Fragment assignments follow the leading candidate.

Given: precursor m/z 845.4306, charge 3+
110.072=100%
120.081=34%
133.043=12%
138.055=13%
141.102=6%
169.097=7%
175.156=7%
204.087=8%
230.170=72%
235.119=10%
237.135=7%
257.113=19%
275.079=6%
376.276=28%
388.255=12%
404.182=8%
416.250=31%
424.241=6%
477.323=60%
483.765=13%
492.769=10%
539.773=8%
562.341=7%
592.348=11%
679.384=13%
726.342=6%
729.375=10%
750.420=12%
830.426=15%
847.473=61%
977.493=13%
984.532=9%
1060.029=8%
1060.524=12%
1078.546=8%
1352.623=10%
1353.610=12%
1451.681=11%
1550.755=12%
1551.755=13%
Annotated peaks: 376.276: y1 +K(+229.16), 477.323: y2 +T, 592.348: y3 +N(+0.98), 679.384: y4 +S, 750.420: y5 +A, 847.473: y6 +P, 424.241: y6++, 984.532: y7 +H, 492.769: y7++, 1060.029: y17++, 416.250: b1 +(+229.16)-W, 729.375: b4 +PSE, 830.426: b5 +T, 977.493: b6 +F, 1078.546: b7 +T, 1352.623: b9 +C(+57.02)N, 1451.681: b10 +V, 1550.755: b11 +V, 483.765: y7-H2O++, 1060.524: b7-H2O, 388.255: a1, 141.102: internal-PA-CO, 169.097: internal-PA, 235.119: internal-HP, 237.135: internal-VH, 275.079: internal-C(+57.02)N, 110.072: imm. H, 120.081: imm. F, 133.043: imm. C(cam), 230.170: intact tag, 1551.755: b11 M+1
Best hit: (+229.16)-WPSETFTC(+57.02)NVVHPASN(+0.98)TK(+229.16)
Posterior probability: 99%
Elemental formula: C107[13C]8H174N26[15N]2O34S
Theoretical neutral mass: 2533.2677 Da
Precursor mass error: +0.9 ppm
Backbone bonds with an ion: 14 of 17

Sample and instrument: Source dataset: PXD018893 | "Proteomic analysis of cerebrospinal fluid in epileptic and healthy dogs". Sample: Canis lupus familiaris. Sample conditions: material: cerebrospinal fluid. The protein sample was treated with trypsin for digestion. Run on Q Exactive Plus.